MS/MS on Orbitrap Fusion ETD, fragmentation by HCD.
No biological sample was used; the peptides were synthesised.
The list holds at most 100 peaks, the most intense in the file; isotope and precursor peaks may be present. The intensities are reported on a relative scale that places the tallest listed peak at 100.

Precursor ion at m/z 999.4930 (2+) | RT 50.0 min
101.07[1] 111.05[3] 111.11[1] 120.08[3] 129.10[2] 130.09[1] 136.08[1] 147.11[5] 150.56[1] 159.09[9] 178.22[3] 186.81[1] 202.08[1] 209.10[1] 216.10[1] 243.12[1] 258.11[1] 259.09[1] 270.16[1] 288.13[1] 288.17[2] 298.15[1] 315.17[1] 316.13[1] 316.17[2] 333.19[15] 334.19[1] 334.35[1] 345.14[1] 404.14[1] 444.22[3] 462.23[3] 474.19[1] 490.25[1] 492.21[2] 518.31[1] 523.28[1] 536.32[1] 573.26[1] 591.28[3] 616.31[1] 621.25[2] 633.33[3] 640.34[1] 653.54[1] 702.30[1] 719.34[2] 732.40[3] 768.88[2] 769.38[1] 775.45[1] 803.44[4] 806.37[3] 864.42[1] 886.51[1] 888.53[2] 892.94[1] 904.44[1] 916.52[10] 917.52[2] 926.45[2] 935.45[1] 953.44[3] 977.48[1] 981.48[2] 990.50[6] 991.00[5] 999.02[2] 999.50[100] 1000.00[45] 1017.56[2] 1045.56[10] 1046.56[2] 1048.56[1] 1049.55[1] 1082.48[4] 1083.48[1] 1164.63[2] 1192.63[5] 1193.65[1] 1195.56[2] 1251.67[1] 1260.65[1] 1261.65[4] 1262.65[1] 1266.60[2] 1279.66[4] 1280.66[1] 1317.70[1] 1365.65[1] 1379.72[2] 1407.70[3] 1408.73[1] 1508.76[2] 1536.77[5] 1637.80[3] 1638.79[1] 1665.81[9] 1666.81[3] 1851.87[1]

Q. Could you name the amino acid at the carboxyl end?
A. Lysine (K).

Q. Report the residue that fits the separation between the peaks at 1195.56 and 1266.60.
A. Measured gap 71.04 versus residue mass 71.04: a match to alanine (A).

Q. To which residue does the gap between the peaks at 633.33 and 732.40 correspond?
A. Delta = 99.07; match: valine (V) (residue mass 99.07).

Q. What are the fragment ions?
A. y1 = 147.11; y2 = 333.19; y3 = 462.23; y4 = 591.28; y5 = 719.34; y6 = 806.37; y7 = 953.44; y8 = 1082.48; y9 = 1195.56; y10 = 1266.60; y11 = 1365.65; b4 = 518.31; b5 = 633.33; b6 = 732.40; b7 = 803.44; b8 = 916.52; b9 = 1045.56; b9 2+ = 523.28; b10 = 1192.63; b11 = 1279.66; b11 2+ = 640.34; b13 = 1536.77; b13 2+ = 768.88; b14 = 1665.81; b15 = 1851.87; b15 2+ = 926.45; y1-H2O = 129.10; y1-NH3 = 130.09; y2-NH3 = 316.17; y3-H2O = 444.22; y4-H2O = 573.26; y5-NH3 = 702.30; b5-NH3 = 616.31; b11-H2O = 1261.65; a7 = 775.45; a8 = 888.53; a9 = 1017.56; a10 = 1164.63; a11 = 1251.67; a13 = 1508.76; a14 = 1637.80; p-H2O 2+ = 990.50; p 2+ = 999.50; SQ internal = 216.10; QE internal = 258.11; EE internal = 259.09; EW-CO internal = 288.13; EW internal = 316.13; SQE internal = 345.14; SQEE internal = 474.19; EFSQ internal = 492.21; Imm-Q = 101.07; Imm-F = 120.08; Imm-W = 159.09; y2 isotope = 334.19; b13 2+ isotope = 769.38; b8 isotope = 917.52; p-H2O 2+ isotope = 991.00; p 2+ isotope = 1000.00; b9 isotope = 1046.56; y8 isotope = 1083.48; b10 isotope = 1193.65; b11-H2O isotope = 1262.65; b11 isotope = 1280.66; a14 isotope = 1638.79; b14 isotope = 1666.81

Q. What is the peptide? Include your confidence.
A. LTFRDVAIEFSQEEWK, 0.90

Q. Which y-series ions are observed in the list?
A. y1, y2, y3, y4, y5, y6, y7, y8, y9, y10 and y11.